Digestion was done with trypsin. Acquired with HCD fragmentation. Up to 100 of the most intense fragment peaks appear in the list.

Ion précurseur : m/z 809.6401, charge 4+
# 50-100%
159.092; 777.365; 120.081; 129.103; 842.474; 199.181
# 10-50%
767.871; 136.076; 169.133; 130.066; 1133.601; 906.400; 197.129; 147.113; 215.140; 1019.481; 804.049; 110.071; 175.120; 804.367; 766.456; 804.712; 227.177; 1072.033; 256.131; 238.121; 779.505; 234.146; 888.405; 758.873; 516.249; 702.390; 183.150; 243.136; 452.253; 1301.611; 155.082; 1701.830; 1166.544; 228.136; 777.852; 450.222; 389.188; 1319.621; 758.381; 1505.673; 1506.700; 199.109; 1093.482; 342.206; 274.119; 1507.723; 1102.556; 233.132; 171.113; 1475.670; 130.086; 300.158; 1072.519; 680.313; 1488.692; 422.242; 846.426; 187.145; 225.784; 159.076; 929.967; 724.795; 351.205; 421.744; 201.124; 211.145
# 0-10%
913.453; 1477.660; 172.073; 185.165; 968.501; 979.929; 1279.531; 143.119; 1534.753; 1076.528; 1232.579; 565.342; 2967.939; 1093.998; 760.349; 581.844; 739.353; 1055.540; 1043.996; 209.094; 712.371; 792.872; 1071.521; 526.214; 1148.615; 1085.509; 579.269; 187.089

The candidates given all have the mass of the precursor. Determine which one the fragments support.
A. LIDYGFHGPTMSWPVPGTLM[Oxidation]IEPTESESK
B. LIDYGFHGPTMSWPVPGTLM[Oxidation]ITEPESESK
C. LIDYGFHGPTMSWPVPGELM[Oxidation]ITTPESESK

Answer A: LIDYGFHGPTMSWPVPGTLM[Oxidation]IEPTESESK.

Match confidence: 99%
Assignments:
imm(H): 110.071
imm(F): 120.081
y1-H2O: 129.103
y1-NH3: 130.086
imm(Y): 136.076
y1: 147.113
internal GP: 155.082
internal GT: 159.076
imm(W): 159.092
internal PV-CO: 169.133
internal PT-CO: 171.113
internal TL-CO: 187.145
internal PV: 197.129
internal PT: 199.109
a2: 199.181
internal TL: 215.140
b2: 227.177
y2: 234.146
internal GPT-H2O: 238.121
internal IE: 243.136
internal GPT: 256.131
internal SW: 274.119
b3: 342.206
internal PVPG: 351.205
y7²⁺: 389.188
y4: 450.222
internal PVPGT: 452.253
internal PGTLM[Oxidation]: 516.249
internal PVPGTL: 565.342
y5: 579.269
y6: 680.313
y14-H2O²⁺: 758.873
y7-NH3: 760.349
y14²⁺: 767.871
y7: 777.365
b14-H2O²⁺: 792.872
b7: 846.426
y8-H2O: 888.405
y8: 906.400
y9: 1019.481
y10: 1166.544
b11: 1232.579
b12-H2O: 1301.611
b12: 1319.621
b13: 1505.673
y14: 1534.753
b15: 1701.830